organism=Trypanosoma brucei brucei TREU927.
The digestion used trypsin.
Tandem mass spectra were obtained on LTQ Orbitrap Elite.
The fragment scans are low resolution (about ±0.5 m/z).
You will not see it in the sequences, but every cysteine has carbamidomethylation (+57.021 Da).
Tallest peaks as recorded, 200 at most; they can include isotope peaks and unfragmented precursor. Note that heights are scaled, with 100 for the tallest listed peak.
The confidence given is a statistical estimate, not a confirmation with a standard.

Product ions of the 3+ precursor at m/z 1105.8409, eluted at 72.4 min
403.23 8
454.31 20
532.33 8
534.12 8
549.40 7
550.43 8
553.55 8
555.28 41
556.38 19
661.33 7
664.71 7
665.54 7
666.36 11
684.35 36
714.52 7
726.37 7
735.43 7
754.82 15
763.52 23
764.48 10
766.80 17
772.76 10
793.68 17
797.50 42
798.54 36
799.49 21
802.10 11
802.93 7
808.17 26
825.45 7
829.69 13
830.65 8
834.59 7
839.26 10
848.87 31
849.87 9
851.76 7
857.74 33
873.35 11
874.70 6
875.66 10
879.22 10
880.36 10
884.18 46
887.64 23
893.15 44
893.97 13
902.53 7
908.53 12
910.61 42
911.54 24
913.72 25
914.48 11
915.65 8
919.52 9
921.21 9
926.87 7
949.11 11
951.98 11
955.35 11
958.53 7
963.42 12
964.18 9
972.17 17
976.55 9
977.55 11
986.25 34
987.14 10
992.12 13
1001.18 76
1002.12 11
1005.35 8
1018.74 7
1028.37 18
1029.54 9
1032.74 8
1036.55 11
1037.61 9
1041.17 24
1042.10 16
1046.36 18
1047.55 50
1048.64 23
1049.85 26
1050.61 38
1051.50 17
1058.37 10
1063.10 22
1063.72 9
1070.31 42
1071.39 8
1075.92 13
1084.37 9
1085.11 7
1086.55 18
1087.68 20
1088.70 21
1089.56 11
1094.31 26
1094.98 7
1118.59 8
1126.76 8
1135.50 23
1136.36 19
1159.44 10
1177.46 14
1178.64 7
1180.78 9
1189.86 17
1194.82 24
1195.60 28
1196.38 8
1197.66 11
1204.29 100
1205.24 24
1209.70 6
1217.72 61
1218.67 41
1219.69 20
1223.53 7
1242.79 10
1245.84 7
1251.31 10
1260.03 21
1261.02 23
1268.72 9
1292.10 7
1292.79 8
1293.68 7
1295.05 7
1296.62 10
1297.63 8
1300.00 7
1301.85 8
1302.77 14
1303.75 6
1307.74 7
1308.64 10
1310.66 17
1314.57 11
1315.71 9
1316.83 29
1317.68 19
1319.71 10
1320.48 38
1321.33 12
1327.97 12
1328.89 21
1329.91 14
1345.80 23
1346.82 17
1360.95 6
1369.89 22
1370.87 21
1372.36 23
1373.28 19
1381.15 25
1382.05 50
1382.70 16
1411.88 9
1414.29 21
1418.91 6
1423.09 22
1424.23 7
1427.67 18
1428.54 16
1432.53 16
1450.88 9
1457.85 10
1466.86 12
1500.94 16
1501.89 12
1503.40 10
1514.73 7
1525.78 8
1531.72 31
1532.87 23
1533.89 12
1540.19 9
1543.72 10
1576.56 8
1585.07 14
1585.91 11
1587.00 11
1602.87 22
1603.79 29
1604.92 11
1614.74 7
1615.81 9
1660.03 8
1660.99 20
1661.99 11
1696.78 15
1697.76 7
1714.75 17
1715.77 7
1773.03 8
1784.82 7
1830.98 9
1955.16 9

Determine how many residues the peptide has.
Number of residues: 27.

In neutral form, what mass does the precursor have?
The neutral mass is 3314.501 Da, from (m/z − 1.00728) × 3.

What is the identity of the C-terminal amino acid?
Lysine (K)

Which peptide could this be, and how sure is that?
- EWFDTTEHMHNDAVAWQLGHLLETCFK 99%

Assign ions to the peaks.
454.31: y3, 555.28: y4, 556.38: y4 isotope, 661.33: b5-H2O, 666.36: y5-H2O, 684.35: y5, 797.50: y6, 802.10: y13^2, 851.76: y14^2, 857.74: b14^2, 893.15: b15^2, 910.61: y7, 911.54: y7 isotope, 986.25: b16^2, 1001.18: y25^3, 1047.55: y8, 1048.64: y8 isotope, 1070.31: y18^2, 1086.55: y9-H2O, 1177.46: b9, 1178.64: b9 isotope, 1204.29: y20^2, 1217.72: y10, 1218.67: y10 isotope, 1268.72: y21^2, 1307.74: b22-H2O^2, 1314.57: b10, 1315.71: b10 isotope, 1316.83: b22^2, 1345.80: y11, 1346.82: y11 isotope, 1369.89: y23^2, 1381.15: b23^2, 1500.94: y25^2, 1514.73: y12-NH3, 1531.72: y12, 1532.87: y12 isotope, 1543.72: b12, 1602.87: y13, 1614.74: b13, 1773.03: y15, 1784.82: b15

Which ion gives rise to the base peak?
Peak at m/z 1204.29, assigned y20^2: the last 20 residues (HMHNDAVAWQLGHLLETCFK), charge 2+.

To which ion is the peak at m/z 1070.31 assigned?
The ion at m/z 1070.31 is y18^2, corresponding to the last 18 residues (HNDAVAWQLGHLLETCFK), charge 2+.

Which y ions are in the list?
y3, y4, y5, y6, y7, y8, y10, y11, y12, y13, y14, y15, y18, y20, y21, y23 and y25.